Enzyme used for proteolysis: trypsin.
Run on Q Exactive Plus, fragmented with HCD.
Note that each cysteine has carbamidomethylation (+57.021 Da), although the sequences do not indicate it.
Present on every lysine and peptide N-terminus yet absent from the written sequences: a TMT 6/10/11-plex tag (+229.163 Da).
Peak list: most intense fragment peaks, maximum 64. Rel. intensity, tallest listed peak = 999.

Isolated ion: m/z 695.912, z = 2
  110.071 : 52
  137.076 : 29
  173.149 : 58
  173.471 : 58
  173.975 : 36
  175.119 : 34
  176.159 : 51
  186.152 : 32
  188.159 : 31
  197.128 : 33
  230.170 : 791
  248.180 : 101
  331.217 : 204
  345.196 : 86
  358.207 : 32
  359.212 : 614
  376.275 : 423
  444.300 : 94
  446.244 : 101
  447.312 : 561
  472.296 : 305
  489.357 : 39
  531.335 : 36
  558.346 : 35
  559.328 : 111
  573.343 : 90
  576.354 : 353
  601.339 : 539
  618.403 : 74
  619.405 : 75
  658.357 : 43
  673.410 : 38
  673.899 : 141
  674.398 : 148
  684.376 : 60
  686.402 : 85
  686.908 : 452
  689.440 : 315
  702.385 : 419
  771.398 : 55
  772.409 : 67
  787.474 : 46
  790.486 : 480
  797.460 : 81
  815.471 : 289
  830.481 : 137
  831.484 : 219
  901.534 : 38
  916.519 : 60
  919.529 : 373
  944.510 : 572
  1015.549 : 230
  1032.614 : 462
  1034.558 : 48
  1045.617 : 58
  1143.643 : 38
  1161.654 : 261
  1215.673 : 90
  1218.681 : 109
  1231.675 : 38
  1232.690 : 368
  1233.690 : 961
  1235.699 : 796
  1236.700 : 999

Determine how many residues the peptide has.
Residue count: 8.

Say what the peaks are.
376.275 is y1, 447.312 is y2, 576.354 is y3, 689.440 is y4, 790.486 is y5, 919.529 is y6, 1032.614 is y7, 359.212 is b1, 472.296 is b2, 601.339 is b3, 702.385 is b4, 815.471 is b5, 944.510 is b6, 1015.549 is b7, 558.346 is y3-H2O, 559.328 is y3-NH3, 684.376 is b4-H2O, 797.460 is b5-H2O, 331.217 is a1, 444.300 is a2, 573.343 is a3, 787.474 is a5, 916.519 is a6, 686.908 is precursor-H2O++, 230.170 is whole tag

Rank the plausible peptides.
1. ELETLEAK (almost certain)

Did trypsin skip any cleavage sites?
Count: 0.

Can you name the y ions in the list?
y1, y2, y3, y4, y5, y6 and y7.